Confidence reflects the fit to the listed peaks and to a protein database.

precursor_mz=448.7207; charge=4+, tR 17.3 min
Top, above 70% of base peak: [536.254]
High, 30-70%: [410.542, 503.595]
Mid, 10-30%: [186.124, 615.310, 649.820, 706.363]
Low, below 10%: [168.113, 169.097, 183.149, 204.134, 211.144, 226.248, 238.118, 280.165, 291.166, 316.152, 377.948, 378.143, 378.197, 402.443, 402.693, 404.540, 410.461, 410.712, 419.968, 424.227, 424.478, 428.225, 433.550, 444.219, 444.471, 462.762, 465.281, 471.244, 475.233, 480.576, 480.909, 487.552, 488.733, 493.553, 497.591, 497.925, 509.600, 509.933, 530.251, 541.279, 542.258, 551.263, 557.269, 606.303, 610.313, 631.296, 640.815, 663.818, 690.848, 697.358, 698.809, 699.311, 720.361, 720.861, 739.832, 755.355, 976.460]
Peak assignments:
- 204.134: y2
- 291.166: y3
- 428.225: y4
- 557.269: y5
- 976.460: y9
- 488.733: y9++
- 615.310: y11++
- 410.542: y11+++
- 698.809: y12++
- 755.355: y13++
- 536.254: y14+++
- 402.443: y14++++
- 186.124: b2
- 530.251: b14+++
- 606.303: y11-H2O++
- 649.820: y12-H3PO4++
- 706.363: y13-H3PO4++
- 168.113: b2-H2O
- 169.097: b2-NH3
- 465.281: b5-H3PO4
- 424.227: prec-H3PO4++++
- 444.219: prec-H2O++++
- 183.149: int(PL-CO)
- 211.144: int(PL)
- 378.143: int(PLS(+79.97))
- 631.296: int(PLS(+79.97)PR)
- 402.693: y14++++ M+1
- 424.478: prec-H3PO4++++ M+1
- 444.471: prec-H2O++++ M+1
- 699.311: y12++ M+1
Proposed sequence: GKPLS(+79.97)PRPQGHEHSGK
Match confidence: 99%
Formula: C73H119N26O25P; Calculated monoisotopic mass: 1790.8577 Da; Mass error: -2.2 ppm; Matched intensity: 70%; Cleavages seen: 9 of 15; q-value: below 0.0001; Measured neutral mass: 1790.854 Da

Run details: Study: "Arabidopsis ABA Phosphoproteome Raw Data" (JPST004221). Derived from Arabidopsis thaliana. Experimental condition: strain: Col-0; genotype: wild type; material: shoot; treatment: abscisic acid (ABA); dose: 50 µM; time: 90 min; extract: phosphopeptide enrichment (HAMMOC). Protein digestion was performed with trypsin. Spectra from Q Exactive, fragmentation method HCD.